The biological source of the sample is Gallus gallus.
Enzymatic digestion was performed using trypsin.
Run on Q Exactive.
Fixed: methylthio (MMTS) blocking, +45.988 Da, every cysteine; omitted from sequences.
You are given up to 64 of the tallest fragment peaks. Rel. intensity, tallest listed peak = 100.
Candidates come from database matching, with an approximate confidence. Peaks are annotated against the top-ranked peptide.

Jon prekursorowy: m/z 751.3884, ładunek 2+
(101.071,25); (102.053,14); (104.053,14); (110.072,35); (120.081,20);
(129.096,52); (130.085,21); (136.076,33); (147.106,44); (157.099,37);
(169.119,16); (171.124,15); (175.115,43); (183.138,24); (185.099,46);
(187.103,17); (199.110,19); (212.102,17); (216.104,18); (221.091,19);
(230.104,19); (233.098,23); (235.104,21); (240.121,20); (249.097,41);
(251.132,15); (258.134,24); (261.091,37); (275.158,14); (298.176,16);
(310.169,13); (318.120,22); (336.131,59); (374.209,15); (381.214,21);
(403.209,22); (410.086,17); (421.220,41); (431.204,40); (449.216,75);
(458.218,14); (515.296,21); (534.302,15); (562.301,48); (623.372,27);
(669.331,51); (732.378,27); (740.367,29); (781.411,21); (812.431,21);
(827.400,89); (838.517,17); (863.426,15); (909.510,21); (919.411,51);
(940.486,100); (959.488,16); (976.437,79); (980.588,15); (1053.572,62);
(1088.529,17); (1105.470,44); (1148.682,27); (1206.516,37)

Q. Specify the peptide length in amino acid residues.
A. It contains 14 residues.

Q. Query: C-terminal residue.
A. It is arginine (R).

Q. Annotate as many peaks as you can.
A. y6 (669.33), y7 +A (740.37), y8 +S (827.40), y9 +L (940.49), y10 +I (1053.57), b2 +(pyro)-QH (249.10), b3 +S (336.13), b4 +I (449.22), b5 +I (562.30), b3-H2O (318.12), b4-H2O (431.20), a4 (421.22), a5 (534.30), immonium Q (101.07), immonium H (110.07)

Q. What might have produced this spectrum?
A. (pyro)-QHSIILSAPNPEGR
Conf.: 99%